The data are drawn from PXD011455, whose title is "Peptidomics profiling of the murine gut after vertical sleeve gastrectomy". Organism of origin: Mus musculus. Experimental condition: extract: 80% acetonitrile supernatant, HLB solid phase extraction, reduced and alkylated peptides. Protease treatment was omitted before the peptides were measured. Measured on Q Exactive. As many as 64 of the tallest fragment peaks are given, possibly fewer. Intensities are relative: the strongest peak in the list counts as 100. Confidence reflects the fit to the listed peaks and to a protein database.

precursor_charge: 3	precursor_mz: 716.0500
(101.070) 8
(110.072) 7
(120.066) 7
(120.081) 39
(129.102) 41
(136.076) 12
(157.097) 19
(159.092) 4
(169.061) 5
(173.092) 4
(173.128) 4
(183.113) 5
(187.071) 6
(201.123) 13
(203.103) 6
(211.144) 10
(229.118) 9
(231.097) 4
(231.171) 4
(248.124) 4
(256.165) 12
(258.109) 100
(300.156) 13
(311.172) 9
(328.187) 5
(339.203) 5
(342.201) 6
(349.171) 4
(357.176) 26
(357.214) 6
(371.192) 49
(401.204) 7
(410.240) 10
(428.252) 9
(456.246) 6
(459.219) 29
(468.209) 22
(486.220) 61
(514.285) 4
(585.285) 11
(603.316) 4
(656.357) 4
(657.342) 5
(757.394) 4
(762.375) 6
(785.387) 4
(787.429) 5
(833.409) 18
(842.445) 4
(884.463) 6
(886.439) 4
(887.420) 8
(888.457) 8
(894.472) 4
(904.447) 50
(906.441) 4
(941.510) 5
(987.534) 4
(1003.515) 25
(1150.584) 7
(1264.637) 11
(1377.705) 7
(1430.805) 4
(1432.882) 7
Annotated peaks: y_1 +T at 120.066; y_2 +Q at 248.124; y_3 +T at 349.171; y_6 +REQ at 762.375; y_7 +A at 833.409; y_8 +A at 904.447; y_9 +V at 1003.515; y_10 +F at 1150.584; y_11 +N at 1264.637; y_12 +L at 1377.705; b_2 +GV at 157.097; b_3 +V at 256.165; b_4 +T at 357.214; b_5 +A at 428.252; b_7 +ID at 656.357; y_2-NH3 at 231.097; y_4-H2O at 459.219; y_8-H2O at 886.439; y_8-NH3 at 887.420; b_4-H2O at 339.203; b_5-H2O at 410.240; b_18-NH3^2 at 941.510; a_2 at 129.102; internal TA at 173.092; internal VT-CO at 173.128; internal VT-H2O at 183.113; internal VT at 201.123; internal ID at 229.118; internal EQ at 258.109; internal AID at 300.156; internal IDL at 342.201; internal TAID at 401.204; internal DLLN at 456.246; immonium Q at 101.070; immonium F at 120.081
Likeliest peptide: GVVTAIDLLNFVAAREQTQT (highly likely)
Modified residues: none
Calculated monoisotopic mass: 2145.1430 Da
Precursor error: -6.9 ppm
Explained intensity: 63%
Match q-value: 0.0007
Protein's organism: Mus musculus
Precursor neutral mass: 2145.128 Da
Residues the ladder does not order: G1-V2, I6-D7, R15-Q17